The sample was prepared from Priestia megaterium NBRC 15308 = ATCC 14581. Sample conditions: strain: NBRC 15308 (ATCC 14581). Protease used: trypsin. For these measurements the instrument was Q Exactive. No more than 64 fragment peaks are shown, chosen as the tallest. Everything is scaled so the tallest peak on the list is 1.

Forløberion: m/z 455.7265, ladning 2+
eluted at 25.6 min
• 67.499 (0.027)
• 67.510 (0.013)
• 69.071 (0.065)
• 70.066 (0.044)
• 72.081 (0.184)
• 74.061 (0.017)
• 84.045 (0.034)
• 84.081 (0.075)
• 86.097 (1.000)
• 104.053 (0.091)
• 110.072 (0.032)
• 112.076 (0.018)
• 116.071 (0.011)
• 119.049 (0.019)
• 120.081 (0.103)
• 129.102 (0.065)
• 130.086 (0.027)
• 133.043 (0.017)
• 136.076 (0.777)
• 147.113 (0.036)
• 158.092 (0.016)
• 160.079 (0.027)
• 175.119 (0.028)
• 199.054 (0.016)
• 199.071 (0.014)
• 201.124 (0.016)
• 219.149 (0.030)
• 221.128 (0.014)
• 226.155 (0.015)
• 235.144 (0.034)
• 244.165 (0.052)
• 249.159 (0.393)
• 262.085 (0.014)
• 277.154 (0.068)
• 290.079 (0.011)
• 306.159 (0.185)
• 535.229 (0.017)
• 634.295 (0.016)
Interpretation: IYVNDMR [good]
Mods: none; Mass error: +0.7 ppm; Protein: 7,8-dihydroneopterin aldolase (folB, A0A0B6A7J3); Protein positions: 4-10; Taxon: Priestia megaterium; Order taken from the database: I1-Y2, N4-D5
Ion assignments:
• 67.499 (0.027) ?
• 67.510 (0.013) ?
• 69.071 (0.065) ?
• 70.066 (0.044) ?
• 72.081 (0.184) Imm-V
• 74.061 (0.017) ?
• 84.045 (0.034) ?
• 84.081 (0.075) ?
• 86.097 (1.000) Imm-L/I
• 104.053 (0.091) Imm-M
• 110.072 (0.032) ?
• 112.076 (0.018) ?
• 116.071 (0.011) ?
• 119.049 (0.019) ?
• 120.081 (0.103) ?
• 129.102 (0.065) ?
• 130.086 (0.027) ?
• 133.043 (0.017) ?
• 136.076 (0.777) Imm-Y
• 147.113 (0.036) ?
• 158.092 (0.016) y1-17
• 160.079 (0.027) ?
• 175.119 (0.028) y1
• 199.054 (0.016) ?
• 199.071 (0.014) ?
• 201.124 (0.016) ?
• 219.149 (0.030) ?
• 221.128 (0.014) ?
• 226.155 (0.015) ?
• 235.144 (0.034) ?
• 244.165 (0.052) ?
• 249.159 (0.393) a2
• 262.085 (0.014) ?
• 277.154 (0.068) b2
• 290.079 (0.011) ?
• 306.159 (0.185) y2
• 535.229 (0.017) y4
• 634.295 (0.016) y5